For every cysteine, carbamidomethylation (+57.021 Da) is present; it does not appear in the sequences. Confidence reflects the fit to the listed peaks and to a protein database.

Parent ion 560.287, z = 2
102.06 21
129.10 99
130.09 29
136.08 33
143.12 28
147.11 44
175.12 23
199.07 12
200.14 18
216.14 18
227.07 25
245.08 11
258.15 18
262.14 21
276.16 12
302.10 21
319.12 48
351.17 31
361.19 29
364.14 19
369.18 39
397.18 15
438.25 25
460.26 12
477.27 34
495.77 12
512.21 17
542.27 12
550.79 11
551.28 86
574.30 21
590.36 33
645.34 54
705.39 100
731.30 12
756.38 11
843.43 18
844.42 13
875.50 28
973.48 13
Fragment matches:
y1+ +K: 147.11
y2+ +D: 262.14
y4+ +SK: 477.27
y5+ +L: 590.36
y6+ +D: 705.39
y8+ +GI: 875.50
y8++: 438.25
y9++ +N(deam): 495.77
b2+ +EN(deam): 245.08
b3+ +G: 302.10
y1-H2O+: 129.10
y1-NH3+: 130.09
b2-H2O+: 227.07
b4-H2O+: 397.18
b5-H2O+: 512.21
a1+: 102.06
precursor-H2O++: 551.28
int. SK: 216.14
Proposed peptides:
1. EN(deam)GIDLSKDK - almost certain
Modifications: deamidation on N2
Elemental formula: C46H78N12O20
Intensity explained: 57%
Protein's organism: Brochothrix thermosphacta
Order not fixed by the main ion series: S7-K8

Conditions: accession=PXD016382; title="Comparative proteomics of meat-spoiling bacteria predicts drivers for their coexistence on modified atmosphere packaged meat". Recorded for this sample: material: bacterial cells; medium: meat simulation medium; time: exponential growth phase. Digestion: trypsin. Note that the data were acquired on Q Exactive HF-X with HCD fragmentation.